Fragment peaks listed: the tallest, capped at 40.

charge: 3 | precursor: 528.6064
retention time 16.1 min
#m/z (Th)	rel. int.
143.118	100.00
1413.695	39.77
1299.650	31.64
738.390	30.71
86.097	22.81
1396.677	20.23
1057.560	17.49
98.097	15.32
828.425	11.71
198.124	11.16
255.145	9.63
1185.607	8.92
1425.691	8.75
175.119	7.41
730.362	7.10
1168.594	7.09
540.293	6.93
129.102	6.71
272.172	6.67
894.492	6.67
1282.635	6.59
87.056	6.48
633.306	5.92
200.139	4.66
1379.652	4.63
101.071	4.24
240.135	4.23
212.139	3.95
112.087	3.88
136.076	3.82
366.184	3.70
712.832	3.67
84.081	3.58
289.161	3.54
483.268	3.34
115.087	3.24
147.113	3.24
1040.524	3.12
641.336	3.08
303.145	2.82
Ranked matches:
- (+57.02)-LNNQYRPTGPNPR (confidence 0.90)
Intensity explained: 79%
Bond coverage: 11 of 12
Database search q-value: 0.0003
Source protein: Myeloperoxidase (Mpo, P11247)
Organism: Mus musculus
Neutral mass: 1582.797 Da
Residues the ladder does not order: P10-N11
Fragment assignments: 175.12: y1; 272.17: y2; 483.27: y4; 540.29: y5; 641.34: y6; 738.39: y7; 894.49: y8; 1057.56: y9; 1185.61: y10; 1299.65: y11; 1413.70: y12; 255.15: y2-NH3; 1040.52: y9-NH3; 1168.59: y10-NH3; 1282.64: y11-NH3; 1396.68: y12-NH3; 828.43: b6-H2O; 143.12: a1; 86.10: imm L/I; 87.06: imm N; 101.07: imm Q; 112.09: imm R-NH3; 136.08: imm Y

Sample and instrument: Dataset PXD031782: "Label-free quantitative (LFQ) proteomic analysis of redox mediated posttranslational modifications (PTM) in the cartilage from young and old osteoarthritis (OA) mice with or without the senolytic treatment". The sample derives from Mus musculus. Conditions of this sample: strain: C57BL/6; material: knee joint cartilage; health: osteoarthritis (anterior cruciate ligament transection). Enzyme: trypsin. Spectra were acquired on Q Exactive HF.